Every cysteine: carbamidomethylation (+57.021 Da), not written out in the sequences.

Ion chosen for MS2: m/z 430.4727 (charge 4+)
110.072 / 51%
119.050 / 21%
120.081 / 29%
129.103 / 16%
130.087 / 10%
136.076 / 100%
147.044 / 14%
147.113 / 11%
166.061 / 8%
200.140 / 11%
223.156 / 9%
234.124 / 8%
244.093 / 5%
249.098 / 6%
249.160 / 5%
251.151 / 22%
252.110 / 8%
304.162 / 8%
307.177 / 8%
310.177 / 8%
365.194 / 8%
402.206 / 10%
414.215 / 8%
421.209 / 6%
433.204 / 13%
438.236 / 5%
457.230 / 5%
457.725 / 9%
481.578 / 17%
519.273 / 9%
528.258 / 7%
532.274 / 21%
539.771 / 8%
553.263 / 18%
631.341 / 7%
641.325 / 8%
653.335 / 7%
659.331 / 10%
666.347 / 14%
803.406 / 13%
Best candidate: YLHNIFQHIDQYK
How sure: 0.99
Error: +2.4 ppm | Cleavages seen: 11 of 12 | Source protein: Osmiophilic body protein G377 (PF3D7_1250100, Q8I4T3) | Protein positions: 3052-3064 | Organism: Plasmodium falciparum | Precursor neutral mass: 1717.862 Da
Annotated peaks: 110.072 Imm-H | 120.081 Imm-F | 129.103 y_1-H2O | 130.087 y_1-NH3 | 136.076 Imm-Y | 147.113 y_1 | 223.156 int. LH-CO | 244.093 int. DQ | 249.160 a_2 | 251.151 int. LH | 252.110 int. HN | 310.177 y_2 | 365.194 int. LHN | 402.206 y_6^2 | 414.215 b_3 | 421.209 y_3-NH3 | 438.236 y_3 | 457.230 y_7-H2O^2 | 457.725 y_7-NH3^2 | 481.578 y_11^3 | 519.273 y_12^3 | 528.258 b_4 | 539.771 y_8^2 | 553.263 y_4 | 641.325 b_10^2 | 653.335 y_10^2 | 666.347 y_5 | 803.406 y_6

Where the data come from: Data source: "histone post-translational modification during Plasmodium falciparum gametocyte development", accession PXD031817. Sample origin: Plasmodium falciparum 3D7. The study characterizes histone post-translational modifications in Plasmodium falciparum gametocytes across development. Histones were extracted from early (day 4, stage II), middle (day 8, stage III-IV) and late (day 12, stage V) gametocytes and analysed by mass spectrometry. Experimental condition: strain: 3D7; material: gametocytes; extract: acid-extracted histones, in-gel digest. Enzyme: trypsin. Instrument used: Q Exactive Plus.